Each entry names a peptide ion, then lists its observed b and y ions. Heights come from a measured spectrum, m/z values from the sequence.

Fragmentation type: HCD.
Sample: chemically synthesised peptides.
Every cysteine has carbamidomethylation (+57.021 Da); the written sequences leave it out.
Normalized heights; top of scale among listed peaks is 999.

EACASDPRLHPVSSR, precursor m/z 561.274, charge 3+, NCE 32
175.119 20 y1
201.087 20 b2
273.156 60 y5++
349.183 20 y3
361.118 20 b3
448.251 20 y4
524.804 999 y9++
545.304 110 y5
625.834 60 y11++
661.352 120 y12++
741.368 100 y13++
776.886 10 y14++

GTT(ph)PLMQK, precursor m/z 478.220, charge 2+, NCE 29
147.113 300 y1
159.076 130 b2
275.171 130 y2
308.678 220 y5++
340.090 120 b3
406.212 260 y3
519.296 200 y4
616.349 999 y5

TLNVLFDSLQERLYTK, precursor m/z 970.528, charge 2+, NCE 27
147.113 70 y1
215.139 80 b2
248.160 270 y2
329.182 549 b3
411.224 200 y3
428.250 529 b4
524.308 80 y4
541.334 200 b5
680.409 100 y5
700.364 100 y11++
756.906 260 y12++
803.430 110 b7
806.441 100 y13++
809.452 90 y6
863.462 679 y14++
937.510 220 y7
1050.594 80 y8
1137.626 579 y9
1252.653 599 y10
1399.722 999 y11
1512.806 709 y12
1529.832 80 b13
1725.917 80 y14

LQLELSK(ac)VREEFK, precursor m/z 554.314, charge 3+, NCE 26
242.150 180 b2
294.181 40 y2
355.234 20 b3
484.277 10 b4
532.790 50 y8++
589.332 110 y9++
653.854 200 y10++
710.396 999 y11++
774.425 90 y12++
1064.573 10 y8

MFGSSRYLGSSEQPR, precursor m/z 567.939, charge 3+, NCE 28
279.116 60 b2
400.230 10 y3
529.273 10 y4
616.305 10 y5
640.323 30 y11++
683.839 60 y12++
703.337 50 y6
712.350 999 y13++
760.358 50 y7
785.884 509 y14++

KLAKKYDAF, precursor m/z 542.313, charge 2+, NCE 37
166.086 892 y1
237.123 321 y2
242.186 178 b2
313.223 178 b3
366.742 36 b6++
386.205 71 y6++
424.255 143 b7++
441.318 285 b4
459.774 250 b8++
515.214 71 y4
569.413 143 b5
643.309 607 y5
732.477 71 b6
771.404 428 y6
842.441 999 y7
847.504 143 b7
918.541 143 b8
955.525 464 y8

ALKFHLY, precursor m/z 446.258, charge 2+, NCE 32
182.081 829 y1
185.128 260 b2
295.165 320 y2
299.179 250 b5++
313.223 60 b3
354.197 250 y5++
355.721 110 b6++
410.739 230 y6++
432.224 539 y3
460.292 140 b4
579.293 370 y4
597.351 999 b5
707.388 989 y5
710.435 130 b6
820.472 170 y6

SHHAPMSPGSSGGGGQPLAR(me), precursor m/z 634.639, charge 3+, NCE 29
189.135 90 y1
225.098 140 b2
235.658 120 y4++
260.172 30 y2
362.157 170 b3
374.663 70 b7++
433.194 559 b4
451.701 150 b9++
470.309 999 y4
495.217 150 b10++
577.799 749 y13++
595.754 50 b13++
598.367 60 y5
621.315 60 y14++
624.265 50 b14++
655.389 200 y6
661.287 240 b6
712.410 220 y7
716.805 120 b16++
735.362 50 y16++
748.320 340 b7
769.432 480 y8
826.453 639 y9
902.394 160 b9
913.485 390 y10
989.426 50 b10
1057.538 190 y12

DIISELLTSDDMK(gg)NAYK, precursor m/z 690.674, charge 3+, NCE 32
147.113 210 y1
229.118 849 b2
310.176 180 y2
342.202 160 b3
381.213 100 y3
429.234 70 b4
495.256 190 y4
643.788 130 y10++
700.330 180 y11++
737.394 170 y5
756.872 110 y12++
864.909 240 y14++
868.435 130 y6
921.451 300 y15++
983.461 160 y7
1098.488 240 y8
1185.521 749 y9
1286.568 999 y10
1399.652 290 y11

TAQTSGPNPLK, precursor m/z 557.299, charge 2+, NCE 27
147.113 202 y1
173.092 559 b2
260.197 36 y2
284.676 24 y5++
301.151 250 b3
313.187 12 y6++
356.703 71 y7++
357.250 345 y3
402.198 131 b4
471.256 392 y9++
506.775 59 y10++
546.252 24 b6
568.345 214 y5
625.367 488 y6
712.399 654 y7
757.348 36 b8
813.446 999 y8
941.505 416 y9
967.484 24 b10
1012.542 24 y10

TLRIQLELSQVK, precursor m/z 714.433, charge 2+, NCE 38
147.113 539 y1
215.139 110 b2
246.181 350 y2
363.237 60 b6++
371.240 120 b3
374.240 20 y3
427.758 160 b7++
461.272 100 y4
484.324 100 b4
527.816 60 b9++
574.356 60 y5
612.383 240 b5
725.467 230 b6
816.483 20 y7
854.509 999 b7
967.594 290 b8
1054.625 350 b9
1057.625 20 y9
1182.684 470 b10
1281.753 60 b11

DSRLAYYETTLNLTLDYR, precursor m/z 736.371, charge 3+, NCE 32
175.119 271 y1
338.182 999 y2
453.209 119 y3
499.733 119 b8++
543.289 203 b5
550.256 85 b9++
566.293 254 y4
667.341 745 y5
706.352 559 b6
770.886 85 b13++
780.425 339 y6
868.430 51 y14++
869.415 423 b7
894.468 762 y7
998.458 322 b8
1007.552 237 y8
1099.505 152 b9
1108.600 102 y9
1200.553 169 b10
1313.637 68 b11
1427.680 85 b12

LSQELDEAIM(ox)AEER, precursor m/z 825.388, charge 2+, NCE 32
175.119 300 y1
201.123 140 b2
304.162 330 y2
329.182 170 b3
433.204 160 y3
458.225 400 b4
504.241 290 y4
571.309 90 b5
651.277 569 y5
764.361 390 y6
835.398 519 y7
964.440 430 y8
1079.467 999 y9
1192.551 789 y10
1321.594 320 y11
1536.685 90 y13

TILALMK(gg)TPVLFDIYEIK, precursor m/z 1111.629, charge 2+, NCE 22
260.197 100 y2
328.223 100 b3
399.260 230 b4
512.344 260 b5
552.303 80 y4
643.385 150 b6
665.387 90 y5
780.414 110 y6
855.960 150 y13++
885.523 519 b7
912.502 280 y14++
927.482 160 y7
948.021 180 y15++
986.570 729 b8
1004.563 220 y16++
1040.566 190 y8
1182.692 130 b10
1236.688 999 y10
1337.735 849 y11
1579.873 320 y12
1710.913 280 y13